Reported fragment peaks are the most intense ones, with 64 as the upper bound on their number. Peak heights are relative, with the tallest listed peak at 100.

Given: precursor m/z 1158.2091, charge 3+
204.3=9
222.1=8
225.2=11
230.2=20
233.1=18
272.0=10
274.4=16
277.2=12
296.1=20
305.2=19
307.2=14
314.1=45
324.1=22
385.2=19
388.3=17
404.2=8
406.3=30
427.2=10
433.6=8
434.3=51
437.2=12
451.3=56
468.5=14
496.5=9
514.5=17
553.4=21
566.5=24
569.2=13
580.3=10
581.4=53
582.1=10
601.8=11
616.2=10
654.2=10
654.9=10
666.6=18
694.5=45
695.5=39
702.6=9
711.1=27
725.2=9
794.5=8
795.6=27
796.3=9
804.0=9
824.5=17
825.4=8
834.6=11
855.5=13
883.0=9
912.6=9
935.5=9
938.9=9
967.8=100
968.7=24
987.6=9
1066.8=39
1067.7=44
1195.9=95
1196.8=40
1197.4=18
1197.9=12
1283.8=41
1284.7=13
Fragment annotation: 451.3 -> y1+ +K[TMTpro], 566.5 -> y2+ +D, 824.5 -> y4+ +EE, 1067.7 -> y6+ +NE, 1283.8 -> y8+ +SE, 711.1 -> y9++ +H, 804.0 -> y10++ +W, 883.0 -> y12++ +SA, 434.3 -> b1+ +[TMTpro]-E, 581.4 -> b2+ +F, 795.6 -> b4+ +IT, 967.8 -> b6+ +GD, 1066.8 -> b7+ +V, 1195.9 -> b8+ +E, 834.6 -> b5-H2O+, 406.3 -> a1+, 553.4 -> a2+, 666.6 -> a3+, 694.5 -> b3+ or y15+++, 825.4 -> y4+ isotope, 968.7 -> b6+ isotope, 1284.7 -> y8+ isotope
Shortlist:
#1 [TMTpro]-EFITGDVEPTDAESAWHSENEEEDK[TMTpro] 0.99
Modifications: a TMTpro tag on the N-terminus and a TMTpro tag on K25; Precursor mass error: -0.9 ppm; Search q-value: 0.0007; From protein: Nucleosome assembly protein 1-like 4 (Nap1l4, Q78ZA7); Protein's organism: Mus musculus; Residues the ladder does not order: I3-T4, G5-D6, P9-E13, S14-A15, S18-E19, N20-E21

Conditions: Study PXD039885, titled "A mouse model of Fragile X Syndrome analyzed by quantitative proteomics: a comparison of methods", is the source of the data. This sample is of Mus musculus origin. Experimental condition: material: cerebellum; tmt mix: wild type and Fmr1 knockout. Digestion of the proteins employed trypsin. Spectra from Orbitrap Eclipse, fragmentation method HCD. Fragment masses are of low resolution, good to about 0.5 m/z.